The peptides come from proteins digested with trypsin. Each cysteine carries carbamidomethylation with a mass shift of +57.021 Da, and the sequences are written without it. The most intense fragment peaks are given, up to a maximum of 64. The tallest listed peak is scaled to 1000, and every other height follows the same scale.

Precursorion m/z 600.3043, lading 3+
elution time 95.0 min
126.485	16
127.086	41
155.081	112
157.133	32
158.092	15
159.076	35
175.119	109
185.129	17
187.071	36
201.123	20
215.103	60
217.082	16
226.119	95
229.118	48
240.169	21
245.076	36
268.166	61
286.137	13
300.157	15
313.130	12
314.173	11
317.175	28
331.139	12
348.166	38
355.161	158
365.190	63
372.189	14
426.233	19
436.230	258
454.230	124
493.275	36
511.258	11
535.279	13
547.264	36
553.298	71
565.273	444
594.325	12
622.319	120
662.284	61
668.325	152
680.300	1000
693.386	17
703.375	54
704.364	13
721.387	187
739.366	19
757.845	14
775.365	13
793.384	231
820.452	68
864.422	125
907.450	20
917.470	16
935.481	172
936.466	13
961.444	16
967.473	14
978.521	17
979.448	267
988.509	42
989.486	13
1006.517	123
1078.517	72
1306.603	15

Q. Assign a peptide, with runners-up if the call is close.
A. GPLPQEVVDALDEAW[Trp->Kynurenin]R
Conf.: 90%

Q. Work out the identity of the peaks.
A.
127.086	a2
155.081	b2
157.133	internal AL-CO
158.092	y1-NH3
159.076	internal DA-CO
175.119	y1
185.129	internal AL
187.071	internal DA
201.123	internal EV-CO
215.103	internal VD
217.082	internal DE-CO
226.119	internal PQ
229.118	internal EV
240.169	a3
245.076	internal DE
268.166	b3
286.137	internal VDA
300.157	internal DAL
314.173	internal VVD
348.166	y2-NH3
355.161	internal PQE
365.190	y2
436.230	y3
454.230	internal PQEV
493.275	b5
547.264	y4-H2O
553.298	internal PQEVV
565.273	y4
594.325	a6
622.319	b6
662.284	y5-H2O
668.325	internal PQEVVD
680.300	y5
703.375	b7-H2O
704.364	b7-NH3
721.387	b7
793.384	y6
820.452	b8
864.422	y7
917.470	b9-H2O
935.481	b9
961.444	y8-H2O
978.521	a10
979.448	y8
988.509	b10-H2O
989.486	b10-NH3
1006.517	b10
1078.517	y9

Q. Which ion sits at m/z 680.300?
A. m/z 680.300 corresponds to y5, i.e. the last 5 residues (DEAWR), charge 1+.

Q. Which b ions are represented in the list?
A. b2, b3, b5, b6, b7, b8, b9 and b10.

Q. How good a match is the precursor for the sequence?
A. The calculated m/z is 600.3039, so the error is +0.7 ppm.

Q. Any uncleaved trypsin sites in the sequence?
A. Zero.